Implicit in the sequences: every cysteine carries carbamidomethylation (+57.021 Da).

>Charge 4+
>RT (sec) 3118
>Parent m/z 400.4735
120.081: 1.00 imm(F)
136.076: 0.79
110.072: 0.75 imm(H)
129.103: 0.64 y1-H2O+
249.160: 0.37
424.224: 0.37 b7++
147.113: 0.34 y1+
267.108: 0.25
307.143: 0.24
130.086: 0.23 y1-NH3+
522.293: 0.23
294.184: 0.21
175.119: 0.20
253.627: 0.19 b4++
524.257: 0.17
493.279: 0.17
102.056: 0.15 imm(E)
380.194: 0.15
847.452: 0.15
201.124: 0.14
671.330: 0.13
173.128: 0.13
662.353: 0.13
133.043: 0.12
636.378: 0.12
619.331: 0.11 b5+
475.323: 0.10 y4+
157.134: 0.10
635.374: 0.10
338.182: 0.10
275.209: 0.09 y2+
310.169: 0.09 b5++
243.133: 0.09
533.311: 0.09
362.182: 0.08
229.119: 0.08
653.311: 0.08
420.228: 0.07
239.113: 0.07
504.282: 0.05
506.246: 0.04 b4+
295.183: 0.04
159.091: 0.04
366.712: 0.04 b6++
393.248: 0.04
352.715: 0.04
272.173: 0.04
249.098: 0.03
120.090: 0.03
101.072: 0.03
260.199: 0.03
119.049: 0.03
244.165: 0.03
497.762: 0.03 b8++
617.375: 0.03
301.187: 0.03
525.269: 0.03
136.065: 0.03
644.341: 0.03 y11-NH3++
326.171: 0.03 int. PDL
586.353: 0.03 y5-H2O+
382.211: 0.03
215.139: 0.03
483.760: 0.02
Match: HRPDLLDFESLKK isolated at M+1 90%
Mods: none; Chemical formula: C72H116N20O21; Monoisotopic mass: 1596.8624 Da; Backbone bonds with an ion: 8 of 12

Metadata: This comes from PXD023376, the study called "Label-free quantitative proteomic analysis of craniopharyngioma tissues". The sample was obtained from Homo sapiens. Experimental condition: material: tumor tissue; clinical group: papillary craniopharyngioma. Digestion: trypsin. The measurements used Q Exactive Plus as the mass spectrometer and HCD for fragmentation.